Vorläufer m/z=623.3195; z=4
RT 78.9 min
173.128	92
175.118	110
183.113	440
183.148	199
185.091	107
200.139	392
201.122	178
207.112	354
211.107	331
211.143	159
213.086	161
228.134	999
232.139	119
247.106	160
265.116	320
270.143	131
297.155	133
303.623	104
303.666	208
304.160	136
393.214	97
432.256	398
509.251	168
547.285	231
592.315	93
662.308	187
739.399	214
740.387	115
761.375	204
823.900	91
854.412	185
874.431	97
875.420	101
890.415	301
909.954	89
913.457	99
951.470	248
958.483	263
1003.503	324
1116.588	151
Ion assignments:
int(IS-28)	173.128
int(IS-18)	183.113
a2	200.139
int(IS)	201.122
b2-17	211.107
b2	228.134
int(PAT)	270.143
y3	432.256
y4	547.285
y5	662.308
y6	761.375
y13(2+)	823.900
y14(2+)	874.431
y7	890.415
y15(2+)	909.954
y16(2+)	958.483
y8	1003.503
y9	1116.588
Ranked matches:
1. LNISFPATGC(+57.02)QK(+57.02)LIEVDDERK (75%)
Neutral mass: 2489.249 Da

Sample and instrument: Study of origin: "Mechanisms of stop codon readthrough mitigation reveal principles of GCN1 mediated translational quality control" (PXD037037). The study's record names Caenorhabditis elegans and Homo sapiens. For digestion, trypsin was used. The fragmentation method was HCD, and the measurements were made on Q Exactive HF.